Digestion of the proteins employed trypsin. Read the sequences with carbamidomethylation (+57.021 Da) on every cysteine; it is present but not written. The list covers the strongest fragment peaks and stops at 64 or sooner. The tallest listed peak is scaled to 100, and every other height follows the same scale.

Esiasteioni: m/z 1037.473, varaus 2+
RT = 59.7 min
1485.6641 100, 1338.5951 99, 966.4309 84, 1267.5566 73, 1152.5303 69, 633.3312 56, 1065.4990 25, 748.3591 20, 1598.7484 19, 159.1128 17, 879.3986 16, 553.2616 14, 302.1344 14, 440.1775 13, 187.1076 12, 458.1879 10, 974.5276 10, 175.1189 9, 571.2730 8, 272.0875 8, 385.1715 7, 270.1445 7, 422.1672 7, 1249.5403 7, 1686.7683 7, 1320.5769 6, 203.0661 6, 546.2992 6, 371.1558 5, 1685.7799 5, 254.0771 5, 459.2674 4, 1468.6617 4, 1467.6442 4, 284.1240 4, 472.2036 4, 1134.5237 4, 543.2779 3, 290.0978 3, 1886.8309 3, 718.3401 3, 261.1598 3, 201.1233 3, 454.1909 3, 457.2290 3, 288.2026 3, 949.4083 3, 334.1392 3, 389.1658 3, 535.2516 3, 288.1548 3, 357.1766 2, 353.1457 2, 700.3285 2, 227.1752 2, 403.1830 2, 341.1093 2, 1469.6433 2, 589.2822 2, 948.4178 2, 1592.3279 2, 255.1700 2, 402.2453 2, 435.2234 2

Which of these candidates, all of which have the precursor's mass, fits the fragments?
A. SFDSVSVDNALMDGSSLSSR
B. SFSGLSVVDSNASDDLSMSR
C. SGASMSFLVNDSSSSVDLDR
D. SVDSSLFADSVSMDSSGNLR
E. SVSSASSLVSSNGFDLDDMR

D = SVDSSLFADSVSMDSSGNLR.

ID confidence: firm
Assigned peaks:
159.11: a2+
175.12: y1+
187.11: b2+
201.12: int(SL)
203.07: int(DS)
261.16: int(LF)
270.14: int(SSL-H2O)
272.09: int(DSS-H2O)
284.12: b3-H2O+
288.15: int(SSL)
288.20: y2+
290.10: int(DSS)
302.13: b3+
334.14: int(FAD)
371.16: b4-H2O+
389.17: b4+
402.25: y3+
403.18: int(DSSL)
435.22: int(SSLF)
458.19: b5-H2O+
459.27: y4+
546.30: y5+
571.27: b6-H2O+
589.28: b6+
633.33: y6+
718.34: b7-H2O+
748.36: y7+
879.40: y8+
948.42: y9-H2O+
949.41: y9-NH3+
966.43: y9+
1065.50: y10+
1134.52: y11-H2O+
1152.53: y11+
1249.54: y12-H2O+
1267.56: y12+
1320.58: y13-H2O+
1338.60: y13+
1467.64: y14-H2O+
1485.66: y14+
1598.75: y15+
1685.78: y16+